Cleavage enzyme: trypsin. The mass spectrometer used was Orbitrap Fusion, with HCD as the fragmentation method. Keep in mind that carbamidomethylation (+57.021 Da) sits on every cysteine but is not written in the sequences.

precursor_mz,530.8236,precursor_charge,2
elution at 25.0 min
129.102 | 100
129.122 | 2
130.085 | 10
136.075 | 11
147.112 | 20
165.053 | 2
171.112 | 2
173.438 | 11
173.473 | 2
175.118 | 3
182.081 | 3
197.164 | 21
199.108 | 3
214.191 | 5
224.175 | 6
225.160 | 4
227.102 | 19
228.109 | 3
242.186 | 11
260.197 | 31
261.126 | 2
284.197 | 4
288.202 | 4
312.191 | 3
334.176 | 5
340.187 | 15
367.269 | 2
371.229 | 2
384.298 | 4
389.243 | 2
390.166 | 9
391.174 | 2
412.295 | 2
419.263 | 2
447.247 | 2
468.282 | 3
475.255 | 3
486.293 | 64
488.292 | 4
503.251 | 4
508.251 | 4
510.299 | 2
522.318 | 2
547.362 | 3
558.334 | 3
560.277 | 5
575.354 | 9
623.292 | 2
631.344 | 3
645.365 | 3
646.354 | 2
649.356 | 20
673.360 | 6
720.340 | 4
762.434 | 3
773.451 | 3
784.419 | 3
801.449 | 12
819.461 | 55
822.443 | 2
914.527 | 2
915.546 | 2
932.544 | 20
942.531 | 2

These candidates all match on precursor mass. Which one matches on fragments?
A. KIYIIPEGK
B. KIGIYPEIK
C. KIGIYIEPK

B = KIGIYPEIK.

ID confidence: high, 99%
Annotation: 129.102 -> y1-18; 130.085 -> y1-17; 136.075 -> imm(Y); 147.112 -> y1; 171.112 -> int IG; 199.108 -> int PE-28; 214.191 -> a2; 224.175 -> b2-18; 225.160 -> b2-17; 227.102 -> int PE; 242.186 -> b2; 260.197 -> y2; 284.197 -> int IGI; 334.176 -> int GIY; 340.187 -> int PEI; 371.229 -> y3-18; 384.298 -> a4; 389.243 -> y3; 390.166 -> int YPE; 412.295 -> b4; 468.282 -> y4-18; 486.293 -> y4; 503.251 -> int IYPE; 522.318 -> precursor-17^2+; 547.362 -> a5; 558.334 -> b5-17; 575.354 -> b5; 631.344 -> y5-18; 649.356 -> y5; 762.434 -> y6; 773.451 -> a7; 784.419 -> b7-17; 801.449 -> b7; 819.461 -> y7; 914.527 -> b8; 932.544 -> y8